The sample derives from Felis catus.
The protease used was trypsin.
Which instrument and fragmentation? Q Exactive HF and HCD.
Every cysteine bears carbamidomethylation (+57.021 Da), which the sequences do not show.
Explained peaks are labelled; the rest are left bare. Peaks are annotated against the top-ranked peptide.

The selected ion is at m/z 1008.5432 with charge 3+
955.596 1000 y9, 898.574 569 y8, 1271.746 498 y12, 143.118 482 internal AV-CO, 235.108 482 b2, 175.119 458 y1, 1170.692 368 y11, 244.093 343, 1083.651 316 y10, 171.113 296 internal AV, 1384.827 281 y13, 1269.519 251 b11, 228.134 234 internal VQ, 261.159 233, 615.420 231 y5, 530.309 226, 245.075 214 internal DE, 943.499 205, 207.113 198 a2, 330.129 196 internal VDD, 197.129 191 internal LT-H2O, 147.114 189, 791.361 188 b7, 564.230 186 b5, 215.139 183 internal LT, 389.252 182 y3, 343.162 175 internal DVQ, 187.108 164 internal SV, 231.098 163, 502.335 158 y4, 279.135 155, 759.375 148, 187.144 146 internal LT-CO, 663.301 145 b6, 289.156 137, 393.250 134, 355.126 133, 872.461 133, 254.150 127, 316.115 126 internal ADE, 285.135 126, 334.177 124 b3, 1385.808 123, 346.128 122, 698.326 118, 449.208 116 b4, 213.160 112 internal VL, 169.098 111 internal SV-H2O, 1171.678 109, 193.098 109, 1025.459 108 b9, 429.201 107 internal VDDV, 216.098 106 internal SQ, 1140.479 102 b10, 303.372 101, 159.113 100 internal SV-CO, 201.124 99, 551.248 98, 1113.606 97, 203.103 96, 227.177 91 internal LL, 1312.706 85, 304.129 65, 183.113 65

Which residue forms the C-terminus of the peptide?
R, that is, arginine.

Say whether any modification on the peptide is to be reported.
The answer is no.

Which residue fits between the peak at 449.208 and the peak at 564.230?
With a residue mass of 115.027, aspartate (D) matches the gap of 115.022.

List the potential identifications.
YAVDDVQYADEIASVLTSQGPSVLLTLR, probability 99%

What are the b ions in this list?
b2, b3, b4, b5, b6, b7, b9, b10 and b11.

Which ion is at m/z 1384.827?
m/z 1384.827 is y13: the last 13 residues (LTSQGPSVLLTLR), charge 1+.